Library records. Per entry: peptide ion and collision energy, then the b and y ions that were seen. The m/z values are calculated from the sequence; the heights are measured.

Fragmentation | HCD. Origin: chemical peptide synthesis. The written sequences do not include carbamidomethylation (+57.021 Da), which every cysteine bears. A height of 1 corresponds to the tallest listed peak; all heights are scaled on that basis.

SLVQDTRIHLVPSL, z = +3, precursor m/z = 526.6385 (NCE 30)
110.07:0.08 Imm-H,132.10:0.29 y1,201.12:0.42 b2,219.13:0.15 y2
300.19:0.06 b3,316.19:1.00 y3,400.72:0.02 b7 2+,415.26:0.04 y4
518.32:0.05 y9 2+,525.79:0.74 b9 2+,582.33:0.74 b10 2+,631.86:0.73 b11 2+
639.86:0.05 y11 2+,680.39:0.08 b12 2+,689.40:0.24 y12 2+,723.91:0.15 b13 2+
800.43:0.04 b7,913.51:0.11 b8,1035.63:0.02 y9,1050.57:0.07 b9
1163.65:0.03 b10,1262.72:0.03 b11

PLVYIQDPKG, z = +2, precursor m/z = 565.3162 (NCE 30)
204.13:0.11 y2,211.14:0.85 b2,301.19:1.00 y3,310.21:0.34 b3
416.21:0.07 y4,473.28:0.18 b4,544.27:0.14 y5,586.36:0.08 b5
657.36:0.15 y6,714.42:0.04 b6,820.42:0.52 y7,829.45:0.24 b7
919.49:0.61 y8,1032.57:0.17 y9

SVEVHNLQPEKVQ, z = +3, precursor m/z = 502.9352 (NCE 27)
147.08:0.07 y1,187.11:0.36 b2,246.14:0.06 y2,300.67:0.25 y5 2+
316.15:0.04 b3,333.66:0.02 b6 2+,374.24:0.07 y3,390.21:0.06 b7 2+
503.28:0.06 y4,546.79:0.12 y9 2+,552.28:0.02 b5,596.33:0.08 y10 2+
600.34:1.00 y5,660.85:0.53 y11 2+,666.32:0.07 b6,710.38:0.04 y12 2+
728.39:0.03 y6,779.40:0.18 b7,841.48:0.02 y7,907.46:0.05 b8
955.52:0.04 y8

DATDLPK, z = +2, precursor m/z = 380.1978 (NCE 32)
147.11:0.15 y1,187.07:0.17 b2,244.17:1.00 y2,288.12:0.03 b3
357.25:0.17 y3,472.28:0.15 y4,573.32:0.32 y5,644.36:0.03 y6

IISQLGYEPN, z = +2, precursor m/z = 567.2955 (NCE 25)
133.06:0.11 y1,227.18:0.08 b2,230.11:1.00 y2,314.21:0.01 b3
359.16:0.08 y3,442.27:0.09 b4,555.35:0.07 b5,579.24:0.03 y5
612.37:0.03 b6,692.33:0.03 y6,775.43:0.05 b7,904.48:0.12 b8
907.42:0.02 y8

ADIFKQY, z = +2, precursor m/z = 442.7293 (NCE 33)
182.08:1.00 y1,187.07:0.75 b2,300.16:0.20 b3,310.14:0.74 y2
349.70:0.06 y5 2+,438.23:0.94 y3,447.22:0.04 b4,585.30:0.85 y4
698.39:0.18 y5,703.38:0.18 b6,813.41:0.07 y6

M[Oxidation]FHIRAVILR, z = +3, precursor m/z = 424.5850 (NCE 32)
175.12:0.23 y1,288.20:0.07 y2,295.11:0.03 b2,351.18:0.02 b5 2+
364.25:0.11 y6 2+,386.70:0.02 b6 2+,401.29:0.14 y3,420.79:0.50 y7 2+
432.17:0.03 b3,436.23:0.04 b7 2+,489.32:1.00 y8 2+,500.36:0.05 y4
562.86:0.33 y9 2+,571.39:0.11 y5

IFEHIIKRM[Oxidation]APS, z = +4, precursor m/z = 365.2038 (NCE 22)
203.10:0.03 y2,356.87:0.08 y9 3+,399.89:0.04 y10 3+,409.73:0.02 y7 2+
448.91:1.00 y11 3+,466.27:0.05 y8 2+,519.32:0.03 b8 2+,534.80:0.17 y9 2+
599.32:0.06 y10 2+

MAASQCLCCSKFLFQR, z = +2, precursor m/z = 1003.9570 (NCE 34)
175.12:0.58 y1,203.08:0.68 b2,274.12:0.67 b3,303.18:0.25 y2
361.15:0.14 b4,450.25:0.68 y3,563.33:0.53 y4,710.40:0.52 y5
759.85:0.12 y11 2+,823.88:0.11 y12 2+,838.49:0.20 y6,867.40:0.23 y13 2+
902.92:0.14 y14 2+,925.53:0.36 y7,1085.56:0.53 y8,1245.59:1.00 y9
1358.67:0.50 y10,1518.70:0.67 y11,1646.76:0.18 y12